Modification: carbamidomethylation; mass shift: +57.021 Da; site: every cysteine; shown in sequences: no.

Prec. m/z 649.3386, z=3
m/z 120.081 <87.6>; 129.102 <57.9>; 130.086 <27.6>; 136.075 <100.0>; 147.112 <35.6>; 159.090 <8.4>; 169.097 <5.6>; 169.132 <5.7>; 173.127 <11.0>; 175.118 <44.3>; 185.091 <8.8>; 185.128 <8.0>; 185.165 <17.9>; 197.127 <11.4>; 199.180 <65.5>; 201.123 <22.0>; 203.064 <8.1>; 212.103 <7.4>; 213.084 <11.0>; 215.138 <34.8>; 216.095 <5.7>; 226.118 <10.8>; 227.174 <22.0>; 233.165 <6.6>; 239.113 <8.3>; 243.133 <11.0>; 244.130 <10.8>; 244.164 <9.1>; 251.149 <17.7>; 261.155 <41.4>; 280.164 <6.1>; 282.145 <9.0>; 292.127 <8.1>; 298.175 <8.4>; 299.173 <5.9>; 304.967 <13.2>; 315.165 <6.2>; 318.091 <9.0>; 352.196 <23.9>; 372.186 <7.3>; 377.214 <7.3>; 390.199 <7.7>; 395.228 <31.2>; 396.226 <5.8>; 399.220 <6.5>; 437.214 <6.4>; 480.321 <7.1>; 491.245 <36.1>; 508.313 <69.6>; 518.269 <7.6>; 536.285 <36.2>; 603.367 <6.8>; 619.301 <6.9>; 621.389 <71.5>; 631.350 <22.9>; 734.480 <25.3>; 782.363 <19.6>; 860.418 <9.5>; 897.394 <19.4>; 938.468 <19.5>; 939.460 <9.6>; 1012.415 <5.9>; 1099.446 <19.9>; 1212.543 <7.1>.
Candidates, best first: {"ILPPSLLISDDYQTENK": "confident, 99%"}
Modified residues: none
Formula: C87H140N20O30
Calculated mass: 1945.0044 Da
Explained intensity: 61%
Bonds covered: 13 of 16
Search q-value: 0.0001
Organism: Mus musculus
Precursor neutral mass: 1944.994 Da
Order not fixed by the main ion series: P3-S5
Annotated peaks: 136.075 (immonium Y); 621.389 (b(6)); 508.313 (b(5)); 199.180 (a(2)); 129.102 (y(1)-18); 261.155 (y(2)); 491.245 (y(4)); 147.112 (y(1)); 395.228 (int. LPPS); 130.086 (y(1)-17); 734.480 (b(7)); 201.123 (int. SL); 227.174 (b(2)); 1099.446 (y(9)); 782.363 (y(6)); 897.394 (y(7)); 173.127 (int. SL-28); 244.130 (y(2)-17); 860.418 (y(15)^2+); 282.145 (int. PPS); 318.091 (int. SDD); 185.091 (int. PS); 298.175 (int. PSL); 292.127 (int. YQ); 203.064 (int. SD); 390.199 (y(3)); 372.186 (y(3)-18); 1212.543 (y(10)); 619.301 (y(5)); 280.164 (int. PSL-18); 1012.415 (y(8))

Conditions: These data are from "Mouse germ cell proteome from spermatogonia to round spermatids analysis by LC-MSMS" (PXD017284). Sample source (organism): Mus musculus. Conditions of this sample: material: male germ cells; fraction: fraction 2. The protease used was trypsin. Fragment spectra were generated by HCD and measured on Q Exactive HF.